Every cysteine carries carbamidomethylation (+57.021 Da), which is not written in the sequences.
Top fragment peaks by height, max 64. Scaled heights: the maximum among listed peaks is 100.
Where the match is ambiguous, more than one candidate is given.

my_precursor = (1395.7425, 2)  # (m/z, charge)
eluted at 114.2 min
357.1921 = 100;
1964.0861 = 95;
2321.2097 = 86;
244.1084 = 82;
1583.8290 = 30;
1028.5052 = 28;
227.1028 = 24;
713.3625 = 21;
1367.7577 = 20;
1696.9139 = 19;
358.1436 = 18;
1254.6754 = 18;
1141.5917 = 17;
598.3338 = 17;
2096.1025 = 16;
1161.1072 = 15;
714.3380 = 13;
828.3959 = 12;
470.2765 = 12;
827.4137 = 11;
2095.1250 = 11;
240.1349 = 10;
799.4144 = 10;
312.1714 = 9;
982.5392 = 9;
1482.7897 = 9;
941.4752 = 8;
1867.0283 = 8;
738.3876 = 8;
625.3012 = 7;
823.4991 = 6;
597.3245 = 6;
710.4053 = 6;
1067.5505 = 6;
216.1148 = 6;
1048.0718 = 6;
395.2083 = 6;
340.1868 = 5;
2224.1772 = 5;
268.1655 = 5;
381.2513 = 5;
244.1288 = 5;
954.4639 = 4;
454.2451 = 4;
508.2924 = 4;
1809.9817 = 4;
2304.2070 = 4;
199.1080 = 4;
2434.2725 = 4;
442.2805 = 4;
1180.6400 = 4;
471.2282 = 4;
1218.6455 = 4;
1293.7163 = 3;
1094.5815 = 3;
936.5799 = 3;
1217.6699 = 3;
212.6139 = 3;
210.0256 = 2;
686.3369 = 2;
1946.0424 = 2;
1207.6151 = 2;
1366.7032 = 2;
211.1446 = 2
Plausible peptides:
  GWLLPEMPGLITDILLSLDDRFLY | 0.99
Mods: none
Chemical formula: C132H204N28O36S
Mass error: -0.3 ppm
Share of listed intensity explained: 86%
Protein: Methanethiol oxidase (SELENBP1, Q13228)
Location: 300-323
Species: Homo sapiens
Observed mass: 2789.470 Da
Labelled peaks: 357.1921 is b3, 1964.0861 is y17, 2321.2097 is y20, 244.1084 is b2, 1583.8290 is y13, 1028.5052 is y8, 227.1028 is int. PE, 713.3625 is y5, 1367.7577 is y11, 1696.9139 is y14, 358.1436 is int. PEM, 1254.6754 is y10, 1141.5917 is y9, 598.3338 is y4, 1161.1072 is y20(2+), 828.3959 is y6, 470.2765 is b4, 827.4137 is b7, 2095.1250 is y18, 799.4144 is a7, 982.5392 is y17(2+), 1482.7897 is y12, 941.4752 is y7, 1867.0283 is y16, 625.3012 is int. PEMPGL, 597.3245 is int. PGLITD, 216.1148 is a2, 1048.0718 is y18(2+), 340.1868 is int. LPE, 2224.1772 is y19, 268.1655 is int. PGL, 381.2513 is int. PGLI, 1809.9817 is y15, 2304.2070 is y20-NH3, 199.1080 is int. PE-CO, 2434.2725 is y21, 442.2805 is a4, 471.2282 is int. LPEM, 1094.5815 is b10, 1217.6699 is y21(2+), 1946.0424 is y17-H2O, 211.1446 is int. LP

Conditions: The sample was prepared from Homo sapiens. The sample: material: lung tissue; clinical group: lung adenocarcinoma tumor; method: nanoLC-MS/MS, Q Exactive Plus, data-dependent, label-free. Spectra were acquired by HCD fragmentation.